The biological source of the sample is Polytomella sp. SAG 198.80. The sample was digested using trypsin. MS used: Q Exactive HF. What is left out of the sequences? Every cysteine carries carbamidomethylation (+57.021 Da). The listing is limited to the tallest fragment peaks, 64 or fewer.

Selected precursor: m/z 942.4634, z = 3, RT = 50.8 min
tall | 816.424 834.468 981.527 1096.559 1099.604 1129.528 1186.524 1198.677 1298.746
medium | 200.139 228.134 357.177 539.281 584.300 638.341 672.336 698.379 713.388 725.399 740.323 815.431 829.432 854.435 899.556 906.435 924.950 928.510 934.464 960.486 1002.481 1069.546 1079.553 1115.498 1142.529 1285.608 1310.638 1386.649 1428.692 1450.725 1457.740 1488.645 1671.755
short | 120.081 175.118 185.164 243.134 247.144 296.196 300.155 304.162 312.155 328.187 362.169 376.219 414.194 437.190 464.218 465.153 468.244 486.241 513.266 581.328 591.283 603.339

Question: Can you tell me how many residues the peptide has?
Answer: 25 residues.

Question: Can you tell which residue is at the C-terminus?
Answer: Lysine, K.

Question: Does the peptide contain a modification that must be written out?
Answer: Yes, oxidation on M8.

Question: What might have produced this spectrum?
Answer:
- VFDLLHEM[Oxidation]GATEEQLDFPVVYASAK	0.99

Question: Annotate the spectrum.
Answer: 376.219 y4, 539.281 y5, 638.341 y6, 834.468 y8, 981.527 y9, 1096.559 y10, 247.144 b2, 362.169 b3, 725.399 b6, 854.435 b7, 1129.528 b10, 1488.645 b13, 200.139 y2-H2O, 1079.553 y10-NH3, 296.196 int(PVV), 357.177 int(QLD), 120.081 imm. F

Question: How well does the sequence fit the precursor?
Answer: Theoretical m/z 942.4616; mass error +1.9 ppm.

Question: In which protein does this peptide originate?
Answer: Tr-type G domain-containing protein (PPAR00522_LOCUS1268, A0A7S0UNC2, Polytomella parva), residues 233 to 257.

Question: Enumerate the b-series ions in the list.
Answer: b2, b3, b6, b7, b10 and b13.

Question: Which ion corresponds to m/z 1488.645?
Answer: The peak at m/z 1488.645 is the ion b13, which here means the first 13 residues (VFDLLHEMGATEE), charge 1+.